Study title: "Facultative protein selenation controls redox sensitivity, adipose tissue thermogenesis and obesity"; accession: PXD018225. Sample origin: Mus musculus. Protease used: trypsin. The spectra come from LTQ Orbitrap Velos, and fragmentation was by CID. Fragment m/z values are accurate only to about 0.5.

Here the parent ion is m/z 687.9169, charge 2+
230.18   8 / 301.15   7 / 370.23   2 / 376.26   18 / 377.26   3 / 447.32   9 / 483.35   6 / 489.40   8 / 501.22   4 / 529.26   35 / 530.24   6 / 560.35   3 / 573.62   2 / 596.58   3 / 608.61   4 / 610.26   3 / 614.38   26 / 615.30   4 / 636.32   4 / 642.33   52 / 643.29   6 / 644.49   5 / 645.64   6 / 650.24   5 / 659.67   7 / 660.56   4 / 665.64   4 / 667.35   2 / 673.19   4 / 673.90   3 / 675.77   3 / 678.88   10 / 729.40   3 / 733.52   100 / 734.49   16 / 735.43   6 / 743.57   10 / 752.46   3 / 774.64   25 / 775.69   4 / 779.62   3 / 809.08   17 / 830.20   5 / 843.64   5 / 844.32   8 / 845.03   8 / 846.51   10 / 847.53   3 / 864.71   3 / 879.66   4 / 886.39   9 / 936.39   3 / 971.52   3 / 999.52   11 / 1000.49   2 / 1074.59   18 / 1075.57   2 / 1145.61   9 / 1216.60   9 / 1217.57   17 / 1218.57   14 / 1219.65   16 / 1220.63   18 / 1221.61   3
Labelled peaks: y1+ at 376.26, y2+ at 489.40, y3+ at 636.32, y4+ at 733.52, y5+ at 846.51, y6+ at 1074.59, b1+ at 301.15, b2+ at 529.26, b3+ at 642.33, b5+ at 886.39, b6+ at 999.52, a2+ at 501.22, a3+ at 614.38, a6+ at 971.52, p-H2O++ at 678.88, y1+ M+1 at 377.26, b2+ M+1 at 530.24, b3+ M+1 at 643.29, y4+ M+1 at 734.49, y5+ M+1 at 847.53, b6+ M+1 at 1000.49, y6+ M+1 at 1075.57
Likeliest peptide: [TMT6plex]-AC[Nethylmaleimide]IPFLK[TMT6plex]
Conf.: confident
Molecular formula: C60[13C]8H109N11[15N]2O14S | Theoretical neutral mass: 1373.8147 Da | Precursor mass error: +3.3 ppm | Intensity explained: 56% | Bond coverage: 6 of 6 | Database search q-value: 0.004 | Neutral mass: 1373.819 Da | Residues whose order the peaks leave open: none